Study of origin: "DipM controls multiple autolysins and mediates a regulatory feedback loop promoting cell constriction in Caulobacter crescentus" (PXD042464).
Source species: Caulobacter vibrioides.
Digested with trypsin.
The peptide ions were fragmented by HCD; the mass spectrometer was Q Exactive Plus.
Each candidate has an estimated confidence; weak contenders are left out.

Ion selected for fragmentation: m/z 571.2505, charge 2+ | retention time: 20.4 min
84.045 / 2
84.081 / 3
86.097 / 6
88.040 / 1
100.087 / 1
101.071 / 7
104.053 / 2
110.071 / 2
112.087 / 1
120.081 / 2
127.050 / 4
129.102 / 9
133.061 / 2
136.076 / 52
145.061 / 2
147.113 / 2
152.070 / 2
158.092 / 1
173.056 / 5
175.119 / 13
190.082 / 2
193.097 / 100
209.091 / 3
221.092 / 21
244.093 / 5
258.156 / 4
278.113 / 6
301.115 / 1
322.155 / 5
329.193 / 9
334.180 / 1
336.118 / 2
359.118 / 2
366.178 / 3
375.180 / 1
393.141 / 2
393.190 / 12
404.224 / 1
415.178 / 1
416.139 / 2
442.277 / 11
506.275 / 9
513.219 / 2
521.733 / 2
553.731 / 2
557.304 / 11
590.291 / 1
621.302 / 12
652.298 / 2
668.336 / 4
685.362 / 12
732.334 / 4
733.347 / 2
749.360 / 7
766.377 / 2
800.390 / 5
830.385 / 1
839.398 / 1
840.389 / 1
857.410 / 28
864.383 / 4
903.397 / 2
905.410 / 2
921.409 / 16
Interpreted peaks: 175.12 y1 +R, 322.16 y2 +M[Oxidation], 393.19 y3 +A, 506.28 y4 +L, 621.30 y5 +D, 749.36 y6 +Q, 375.18 y6^2, 864.38 y7 +D, 921.41 y8 +G, 221.09 b2 +GY, 278.11 b3 +G, 393.14 b4 +D, 158.09 y1-NH3, 258.16 y2-CH4SO, 329.19 y3-CH4SO, 442.28 y4-CH4SO, 557.30 y5-CH4SO, 685.36 y6-CH4SO, 732.33 y6-NH3, 366.18 y6-H2O^2, 800.39 y7-CH4SO, 857.41 y8-CH4SO, 903.40 y8-H2O, 193.10 a2, 145.06 int GD-CO, 173.06 int GD, 244.09 int DQ, 301.12 int GDQ, 336.12 int YGD, 359.12 int DQD, 416.14 int GDQD, 84.05 imm(Q-NH3), 86.10 imm(L/I), 88.04 imm(D), 101.07 imm(Q), 104.05 imm(M), 112.09 imm(R-NH3), 136.08 imm(Y)
Candidate peptides:
1. GYGDQDLAM[Oxidation]R 0.99
Theoretical neutral mass: 1140.4870 Da | Error: -0.5 ppm | Matched intensity: 87% | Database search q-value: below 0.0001 | Protein match: Soluble lytic murein transglycosylase SdpA (sdpA, A0A0H3C7P1) | Protein's organism: Caulobacter vibrioides | Observed mass: 1140.486 Da